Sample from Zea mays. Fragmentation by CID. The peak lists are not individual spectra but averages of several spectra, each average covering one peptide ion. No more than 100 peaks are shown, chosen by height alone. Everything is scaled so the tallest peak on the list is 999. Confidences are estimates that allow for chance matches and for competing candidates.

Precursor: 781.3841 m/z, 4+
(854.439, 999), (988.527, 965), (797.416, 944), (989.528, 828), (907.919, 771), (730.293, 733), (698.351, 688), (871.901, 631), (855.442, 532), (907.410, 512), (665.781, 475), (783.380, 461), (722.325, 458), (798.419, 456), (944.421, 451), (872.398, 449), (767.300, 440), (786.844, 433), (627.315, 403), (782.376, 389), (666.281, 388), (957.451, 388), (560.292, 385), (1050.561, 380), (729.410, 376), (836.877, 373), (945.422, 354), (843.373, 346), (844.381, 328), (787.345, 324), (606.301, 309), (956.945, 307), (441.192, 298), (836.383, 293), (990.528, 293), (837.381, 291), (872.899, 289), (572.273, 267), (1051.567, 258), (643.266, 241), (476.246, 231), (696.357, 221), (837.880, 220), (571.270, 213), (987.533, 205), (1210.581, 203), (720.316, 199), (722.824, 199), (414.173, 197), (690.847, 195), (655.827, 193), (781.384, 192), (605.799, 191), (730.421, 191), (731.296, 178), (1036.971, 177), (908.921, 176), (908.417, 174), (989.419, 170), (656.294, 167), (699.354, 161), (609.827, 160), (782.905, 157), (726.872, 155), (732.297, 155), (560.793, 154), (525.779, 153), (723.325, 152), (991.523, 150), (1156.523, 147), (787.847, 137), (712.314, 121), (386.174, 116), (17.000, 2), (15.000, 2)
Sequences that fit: {"AAFHTVAVGPVC[Carbamidomethyl]VAAVELGDDVTLSC[Carbamidomethyl]GGHGR": "99%"}
Modifications: carbamidomethylation on C12 and carbamidomethylation on C26
Molecular formula: C133H212N40O43S2
What each peak is: y6 at 643.266, y7 at 730.293, y8 at 843.373, y9 at 944.421, y13++ at 665.781, y14++ at 722.325, y15++ at 786.844, y16++ at 836.383, y17++ at 871.901, y18++ at 907.410, y19++ at 956.945, y20++ at 1036.971, b6 at 627.315, b7 at 698.351, b8 at 797.416, b9 at 854.439, b10++ at 476.246, b11 at 1050.561, b11++ at 525.779, b12 at 1210.581, b12++ at 605.799, b14++ at 690.847, int(FHT) at 386.174, int(GPVC[Carbamidomethyl]) at 414.173, y13++ iso1 at 666.281, b7 iso1 at 699.354, y14++ iso1 at 722.824, y14++ iso2 at 723.325, y7 iso1 at 731.296, y7 iso2 at 732.297, y15++ iso1 at 787.345, y15++ iso2 at 787.847, b8 iso1 at 798.419, y16++ iso1 at 836.877, y16++ iso2 at 837.381, y16++ iso3 at 837.880, y8 iso1 at 844.381, b9 iso1 at 855.442, y17++ iso1 at 872.398, y17++ iso2 at 872.899, y18++ iso1 at 907.919, y18++ iso2 at 908.417, y18++ iso3 at 908.921, y9 iso1 at 945.422, y19++ iso1 at 957.451, b11 iso1 at 1051.567